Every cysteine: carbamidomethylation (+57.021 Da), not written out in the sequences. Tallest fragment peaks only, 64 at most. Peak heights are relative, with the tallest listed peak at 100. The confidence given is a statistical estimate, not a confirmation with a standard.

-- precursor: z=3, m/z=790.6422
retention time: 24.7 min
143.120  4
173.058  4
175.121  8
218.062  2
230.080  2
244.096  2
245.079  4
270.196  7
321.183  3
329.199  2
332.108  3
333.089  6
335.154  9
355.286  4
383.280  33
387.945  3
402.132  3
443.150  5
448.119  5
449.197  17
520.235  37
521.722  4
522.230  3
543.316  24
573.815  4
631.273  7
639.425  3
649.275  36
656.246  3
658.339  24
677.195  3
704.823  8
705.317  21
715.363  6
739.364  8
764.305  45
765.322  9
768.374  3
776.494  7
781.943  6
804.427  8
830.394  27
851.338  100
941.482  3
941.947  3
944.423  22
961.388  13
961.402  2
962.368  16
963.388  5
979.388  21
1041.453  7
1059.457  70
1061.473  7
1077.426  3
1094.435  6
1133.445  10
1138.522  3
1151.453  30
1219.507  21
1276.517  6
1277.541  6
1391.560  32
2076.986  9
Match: RLLCN(deam)GDNDCGDQSDEANCR, probability 0.99
Theoretical neutral mass: 2368.9067 Da
Mass error: -0.8 ppm
Cleavages seen: 18 of 19
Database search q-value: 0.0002
Species: Homo sapiens
Order not fixed by the main ion series: R1-L2
Identified fragments: 173.058 (int(N(deam)G)), 175.121 (y1+), 218.062 (int(CG)), 230.080 (int(DN)), 244.096 (int(DQ)), 245.079 (int(DE)), 270.196 (b2+), 333.089 (int(CN(deam)G)), 335.154 (y2+), 355.286 (a3+), 383.280 (b3+), 402.132 (int(N(deam)GDN)), 448.119 (int(CN(deam)GD)), 449.197 (y3+), 520.235 (y4+), 521.722 (b9-NH3++), 543.316 (b4+), 631.273 (y5-H2O+), 649.275 (y5+), 656.246 (y11++), 658.339 (b5+), 715.363 (b6+), 764.305 (y6+), 830.394 (b7+), 851.338 (y7+), 944.423 (b8+), 961.388 (y8-H2O+), 962.368 (y8-NH3+), 979.388 (y8+), 1041.453 (b9-H2O+), 1059.457 (b9+), 1094.435 (y9+), 1133.445 (y10-H2O+), 1151.453 (y10+), 1219.507 (b10+), 1276.517 (b11+), 1391.560 (b12+)

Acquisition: Source species: Homo sapiens. Conditions of this sample: material: laser-microdissected glomeruli (FFPE kidney biopsy); clinical group: C3 glomerulonephritis. Digestion protease: trypsin.